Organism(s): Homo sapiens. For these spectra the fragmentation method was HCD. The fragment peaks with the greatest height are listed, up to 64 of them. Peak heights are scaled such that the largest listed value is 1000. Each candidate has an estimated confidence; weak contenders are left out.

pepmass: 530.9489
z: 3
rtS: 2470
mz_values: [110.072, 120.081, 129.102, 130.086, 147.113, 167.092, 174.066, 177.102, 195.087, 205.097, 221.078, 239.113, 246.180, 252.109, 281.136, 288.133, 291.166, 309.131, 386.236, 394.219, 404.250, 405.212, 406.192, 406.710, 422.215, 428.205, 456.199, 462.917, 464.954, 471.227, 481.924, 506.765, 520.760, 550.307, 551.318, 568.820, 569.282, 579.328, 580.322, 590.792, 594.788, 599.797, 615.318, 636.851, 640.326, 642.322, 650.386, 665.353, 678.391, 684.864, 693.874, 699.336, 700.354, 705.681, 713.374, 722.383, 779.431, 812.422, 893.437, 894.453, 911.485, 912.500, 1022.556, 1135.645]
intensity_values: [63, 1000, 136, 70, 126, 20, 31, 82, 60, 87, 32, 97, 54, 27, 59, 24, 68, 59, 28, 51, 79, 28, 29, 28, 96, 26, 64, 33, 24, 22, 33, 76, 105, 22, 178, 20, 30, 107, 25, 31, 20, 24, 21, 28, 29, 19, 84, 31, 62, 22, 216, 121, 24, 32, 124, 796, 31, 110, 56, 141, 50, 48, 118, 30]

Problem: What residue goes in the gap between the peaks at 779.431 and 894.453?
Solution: A gap of 115.022 fits aspartate (D), residue mass 115.027.

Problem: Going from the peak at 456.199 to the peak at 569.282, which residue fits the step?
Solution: A residue mass of 113.084, that of leucine or isoleucine (L/I), matches the observed gap of 113.083.

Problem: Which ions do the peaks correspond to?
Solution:
* 120.08 = immonium F
* 722.38 = y14(2+)
* 693.87 = y13(2+)
* 551.32 = y5
* 894.45 = y8
* 129.10 = y1-H2O
* 147.11 = y1
* 713.37 = y14-H2O(2+)
* 1022.56 = y9
* 520.76 = b10(2+)
* 205.10 = b2
* 650.39 = y6
* 177.10 = a2
* 404.25 = y4
* 130.09 = y1-NH3
* 456.20 = b5
* 110.07 = immonium H
* 195.09 = internal GH
* 309.13 = internal GGGH
* 246.18 = y2
* 481.92 = y14(3+)
* 462.92 = y13(3+)
* 779.43 = y7
* 1135.65 = y10
* 569.28 = b6
* 386.24 = y4-H2O
* 636.85 = y11(2+)
* 405.21 = internal VFGT
* 406.71 = b8(2+)
* 252.11 = internal GGH
* 428.21 = a5
* 471.23 = b9(2+)
* 684.86 = y13-H2O(2+)
* 167.09 = internal GH-CO

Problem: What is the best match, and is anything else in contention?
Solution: FGGGHIKDEVFGTVK (prob. 99%)